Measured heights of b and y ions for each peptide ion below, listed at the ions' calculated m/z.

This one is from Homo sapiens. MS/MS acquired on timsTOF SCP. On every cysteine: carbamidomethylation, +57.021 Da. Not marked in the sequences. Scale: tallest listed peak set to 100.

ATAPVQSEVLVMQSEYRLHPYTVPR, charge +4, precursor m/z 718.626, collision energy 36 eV
mz=341.182 int=17 b4; mz=366.706 int=100 y6++; mz=371.240 int=21 y3; mz=472.288 int=6 y4
mz=635.351 int=18 y5; mz=651.359 int=38 y10++; mz=655.341 int=31 b7; mz=732.404 int=20 y6
mz=759.397 int=42 y12++; mz=784.384 int=27 b8; mz=823.426 int=58 y13++; mz=869.463 int=14 y7
mz=883.452 int=13 b9; mz=888.946 int=34 y14++; mz=938.480 int=29 y15++; mz=995.022 int=14 y16++
mz=996.536 int=44 b10; mz=1044.557 int=5 y17++; mz=1152.594 int=6 y19++; mz=1301.711 int=14 y10

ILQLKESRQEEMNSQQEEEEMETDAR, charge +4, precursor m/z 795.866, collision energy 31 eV
mz=246.156 int=47 y2; mz=361.183 int=21 y3; mz=361.661 int=46 y6++; mz=426.182 int=33 y7++
mz=462.231 int=42 y4; mz=468.318 int=33 b4; mz=490.703 int=49 y8++; mz=548.827 int=15 b9++
mz=555.224 int=33 y9++; mz=591.273 int=100 y5; mz=596.413 int=31 b5; mz=613.349 int=41 b10++
mz=619.746 int=31 y10++; mz=677.870 int=61 b11++; mz=683.775 int=29 y11++; mz=722.314 int=39 y6
mz=743.390 int=37 b12++; mz=800.412 int=19 b13++; mz=843.928 int=30 b14++; mz=851.356 int=12 y7
mz=907.957 int=32 b15++; mz=971.986 int=12 b16++; mz=980.399 int=25 y8; mz=1036.507 int=16 b17++
mz=1101.029 int=28 b18++; mz=1109.442 int=15 y9; mz=1238.484 int=19 y10; mz=1477.641 int=29 y24++

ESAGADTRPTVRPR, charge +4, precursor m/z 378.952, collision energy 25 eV
mz=272.172 int=43 y2; mz=314.698 int=35 y5++; mz=345.140 int=41 b4; mz=363.224 int=100 y6++
mz=491.799 int=53 y8++; mz=613.342 int=18 y11++; mz=628.389 int=47 y5; mz=648.860 int=46 y12++
mz=725.442 int=18 y6

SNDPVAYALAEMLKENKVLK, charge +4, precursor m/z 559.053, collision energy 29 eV
mz=317.109 int=62 b3; mz=414.162 int=87 b4; mz=513.230 int=37 b5; mz=584.267 int=45 b6
mz=616.358 int=84 y10++; mz=708.418 int=52 y12++; mz=743.937 int=100 y13++; mz=747.331 int=57 b7
mz=818.368 int=54 b8; mz=825.468 int=29 y14++; mz=858.541 int=54 y7

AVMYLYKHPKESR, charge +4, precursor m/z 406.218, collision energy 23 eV
mz=262.151 int=54 y2; mz=308.674 int=76 y5++; mz=377.204 int=51 y6++; mz=391.194 int=54 y3
mz=441.251 int=61 y7++; mz=519.289 int=49 y4; mz=522.783 int=64 y8++; mz=578.301 int=53 b5
mz=579.325 int=82 y9++; mz=616.336 int=52 b10++; mz=616.341 int=100 y5; mz=660.857 int=57 y10++
mz=726.377 int=68 y11++; mz=753.400 int=76 y6; mz=1044.558 int=25 y8

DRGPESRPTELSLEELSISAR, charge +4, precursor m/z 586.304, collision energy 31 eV
mz=246.156 int=19 y2; mz=272.135 int=8 b2; mz=329.157 int=26 b3; mz=333.188 int=34 y3
mz=426.210 int=17 b4; mz=446.272 int=62 y4; mz=498.746 int=34 b9++; mz=533.304 int=100 y5
mz=555.252 int=21 b5; mz=563.268 int=59 b10++; mz=619.810 int=28 b11++; mz=642.284 int=10 b6
mz=646.388 int=25 y6; mz=663.326 int=22 b12++; mz=719.868 int=29 b13++; mz=775.431 int=22 y7
mz=784.389 int=26 b14++; mz=848.910 int=21 b15++; mz=895.438 int=14 b8; mz=904.473 int=23 y8

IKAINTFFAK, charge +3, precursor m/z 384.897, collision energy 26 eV
mz=242.186 int=92 b2; mz=313.223 int=68 b3; mz=365.218 int=100 y3; mz=512.287 int=75 y4
mz=613.334 int=60 y5; mz=727.377 int=81 y6

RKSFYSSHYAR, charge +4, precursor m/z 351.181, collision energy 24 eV
mz=246.156 int=100 y2; mz=273.643 int=23 y4++; mz=285.203 int=45 b2; mz=372.235 int=27 b3
mz=409.219 int=90 y3; mz=519.304 int=25 b4; mz=546.278 int=33 y4; mz=633.310 int=41 y5
mz=682.367 int=19 b5; mz=720.342 int=47 y6; mz=769.399 int=16 b6; mz=883.406 int=38 y7

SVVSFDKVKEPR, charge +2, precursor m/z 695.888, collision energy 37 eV
mz=272.172 int=100 y2; mz=529.309 int=87 y4; mz=628.378 int=78 y5; mz=635.304 int=53 b6
mz=756.473 int=73 y6; mz=862.467 int=91 b8; mz=1105.600 int=62 y9; mz=1119.604 int=62 b10
mz=1204.668 int=27 y10

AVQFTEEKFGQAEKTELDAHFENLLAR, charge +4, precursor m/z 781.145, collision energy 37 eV
mz=299.171 int=48 b3; mz=358.208 int=32 y6++; mz=359.240 int=55 y3; mz=446.240 int=31 b4
mz=472.324 int=19 y4; mz=500.272 int=16 y8++; mz=535.791 int=100 y9++; mz=547.287 int=56 b5
mz=586.367 int=17 y5; mz=593.304 int=36 y10++; mz=633.312 int=66 b11++; mz=649.846 int=38 y11++
mz=714.367 int=55 y12++; mz=715.410 int=33 y6; mz=797.399 int=46 b14++; mz=828.939 int=29 y14++
mz=847.923 int=34 b15++; mz=862.478 int=58 y7; mz=893.460 int=39 y15++; mz=999.537 int=32 y8
mz=1021.519 int=45 y18++; mz=1070.574 int=21 y9; mz=1095.053 int=12 y19++; mz=1298.685 int=47 y11

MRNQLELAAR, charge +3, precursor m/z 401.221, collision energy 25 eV
mz=288.149 int=28 b2; mz=317.193 int=90 y3; mz=322.171 int=48 b5++; mz=400.735 int=27 y7++
mz=402.192 int=92 b3; mz=430.277 int=100 y4; mz=530.250 int=65 b4; mz=535.807 int=28 y9++
mz=559.320 int=36 y5; mz=643.334 int=22 b5; mz=672.404 int=11 y6; mz=772.377 int=47 b6